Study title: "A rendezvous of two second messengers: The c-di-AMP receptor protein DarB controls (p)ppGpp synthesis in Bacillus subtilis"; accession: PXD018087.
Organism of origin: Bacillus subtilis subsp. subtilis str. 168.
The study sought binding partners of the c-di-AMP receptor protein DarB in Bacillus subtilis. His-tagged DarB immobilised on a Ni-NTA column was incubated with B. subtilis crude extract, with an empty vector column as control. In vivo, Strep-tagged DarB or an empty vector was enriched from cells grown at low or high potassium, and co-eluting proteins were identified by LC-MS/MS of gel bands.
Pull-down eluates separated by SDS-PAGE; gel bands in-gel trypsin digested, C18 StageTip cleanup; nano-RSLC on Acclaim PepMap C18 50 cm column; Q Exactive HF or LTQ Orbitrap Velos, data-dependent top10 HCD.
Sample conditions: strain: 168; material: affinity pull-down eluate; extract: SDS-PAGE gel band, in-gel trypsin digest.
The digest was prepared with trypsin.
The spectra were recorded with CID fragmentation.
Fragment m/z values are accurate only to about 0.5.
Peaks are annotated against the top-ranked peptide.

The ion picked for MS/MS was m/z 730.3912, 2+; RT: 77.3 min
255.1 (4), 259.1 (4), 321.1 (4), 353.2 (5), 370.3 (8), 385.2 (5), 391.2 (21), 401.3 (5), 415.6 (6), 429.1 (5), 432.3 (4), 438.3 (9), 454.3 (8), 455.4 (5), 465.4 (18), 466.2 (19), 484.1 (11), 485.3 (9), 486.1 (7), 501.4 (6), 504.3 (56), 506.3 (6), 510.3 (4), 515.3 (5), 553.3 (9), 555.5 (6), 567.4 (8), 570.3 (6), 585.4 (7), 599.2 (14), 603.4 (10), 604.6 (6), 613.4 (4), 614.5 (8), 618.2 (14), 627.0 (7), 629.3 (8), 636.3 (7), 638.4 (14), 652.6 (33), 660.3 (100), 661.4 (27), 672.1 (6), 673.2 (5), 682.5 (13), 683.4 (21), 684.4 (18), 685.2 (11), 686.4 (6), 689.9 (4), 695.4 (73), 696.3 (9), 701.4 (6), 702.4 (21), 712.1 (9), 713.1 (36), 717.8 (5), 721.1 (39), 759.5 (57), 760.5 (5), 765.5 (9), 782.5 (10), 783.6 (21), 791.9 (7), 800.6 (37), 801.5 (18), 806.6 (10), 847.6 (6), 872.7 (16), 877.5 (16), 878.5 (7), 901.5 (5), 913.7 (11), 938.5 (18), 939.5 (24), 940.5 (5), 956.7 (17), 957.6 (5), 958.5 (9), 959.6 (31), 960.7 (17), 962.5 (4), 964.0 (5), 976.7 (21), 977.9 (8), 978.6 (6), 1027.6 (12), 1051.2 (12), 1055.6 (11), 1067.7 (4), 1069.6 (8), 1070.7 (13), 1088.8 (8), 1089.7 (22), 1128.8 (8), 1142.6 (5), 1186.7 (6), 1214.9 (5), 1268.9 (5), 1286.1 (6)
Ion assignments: y3+ +SER (391.2), y4+ +L (504.3), y5+ +V (603.4), y6+ +G (660.3), y7+ +V (759.5), y8+ +I (872.7), y9+ +S (959.6), y10+ +E (1088.8), y12++ +TN (652.6), b5+ (501.4), b7+ +SI (701.4), b8+ +V (800.6), b10+ +GV (956.7), b11+ +L (1069.6), y5-H2O+ (585.4), y10-H2O+ (1070.7), b5-NH3+ (484.1), b6-H2O+ (570.3), b7-H2O+ (683.4), b8-H2O+ (782.5), b8-NH3+ (783.6), b10-H2O+ (938.5), b10-NH3+ (939.5), prec-H2O++ (721.1), y6+ isotope (661.4), y7+ isotope (760.5), b8+ isotope (801.5), b10-NH3+ isotope (940.5), b10+ isotope (957.6), y9+ isotope (960.7)
Peptide call: GVTNESIVGVLSER
Probability: 0.99
Elemental formula: C61H106N18O23
Precursor error: +0.0 ppm
Measured neutral mass: 1458.768 Da